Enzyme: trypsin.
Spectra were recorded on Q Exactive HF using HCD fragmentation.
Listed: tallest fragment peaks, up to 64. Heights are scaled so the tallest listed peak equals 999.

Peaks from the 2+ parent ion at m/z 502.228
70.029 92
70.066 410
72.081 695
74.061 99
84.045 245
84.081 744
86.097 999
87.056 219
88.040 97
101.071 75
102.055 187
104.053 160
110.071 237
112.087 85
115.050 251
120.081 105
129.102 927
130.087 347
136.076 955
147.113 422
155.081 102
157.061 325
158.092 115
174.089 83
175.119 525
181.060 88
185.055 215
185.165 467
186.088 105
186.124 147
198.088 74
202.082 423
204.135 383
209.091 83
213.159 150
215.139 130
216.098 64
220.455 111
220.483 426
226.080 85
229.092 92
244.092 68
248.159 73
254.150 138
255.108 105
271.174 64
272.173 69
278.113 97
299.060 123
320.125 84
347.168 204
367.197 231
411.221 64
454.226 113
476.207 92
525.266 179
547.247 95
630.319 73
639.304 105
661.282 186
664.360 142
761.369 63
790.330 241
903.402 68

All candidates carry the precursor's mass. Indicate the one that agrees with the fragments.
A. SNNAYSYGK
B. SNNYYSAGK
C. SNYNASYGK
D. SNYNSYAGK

C.

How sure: 99%
Fragment assignments: Imm-Y (136.076), y1-18 (129.102), Imm-K-17 (84.081), b2 (202.082), y1 (147.113), y2 (204.135), y1-17 (130.087), y3 (367.197), Imm-N (87.056), b2-17 (185.055), y5 (525.266), y2-18 (186.124), y4 (454.226), y6 (639.304), a2 (174.089)